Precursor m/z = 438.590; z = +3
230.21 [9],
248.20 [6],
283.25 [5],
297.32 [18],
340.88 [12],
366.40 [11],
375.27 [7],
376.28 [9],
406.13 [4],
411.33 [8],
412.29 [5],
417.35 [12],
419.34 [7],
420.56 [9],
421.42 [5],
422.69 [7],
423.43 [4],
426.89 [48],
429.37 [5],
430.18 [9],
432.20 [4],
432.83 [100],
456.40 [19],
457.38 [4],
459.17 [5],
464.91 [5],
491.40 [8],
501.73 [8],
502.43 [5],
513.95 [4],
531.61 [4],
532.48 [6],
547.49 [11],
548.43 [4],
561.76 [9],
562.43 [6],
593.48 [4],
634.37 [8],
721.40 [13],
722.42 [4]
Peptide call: [TMT6plex]-LLHSSQMLR
Assignment confidence: near certain
Molecular formula: C54[13C]4H101N16[15N]O15S
Cleavages seen: 6 of 8
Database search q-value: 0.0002
Precursor neutral mass: 1312.748 Da
Annotated peaks: 419.34 [y3], 547.49 [y4], 634.37 [y5], 721.40 [y6], 430.18 [y7++], 456.40 [b2], 593.48 [b3], 297.32 [b3++], 340.88 [b4++], 513.95 [b7++], 432.83 [precursor-H2O+++], 457.38 [b2 isotope], 548.43 [y4 isotope], 722.42 [y6 isotope]

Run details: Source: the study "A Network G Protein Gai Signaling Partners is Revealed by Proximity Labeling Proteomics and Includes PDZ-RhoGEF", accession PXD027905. The sample was obtained from Homo sapiens. Enzymatic digestion was performed using trypsin. Instrument used: Orbitrap Fusion. Fragmentation used: CID. Low-resolution MS/MS; allow 0.5 m/z on fragment masses.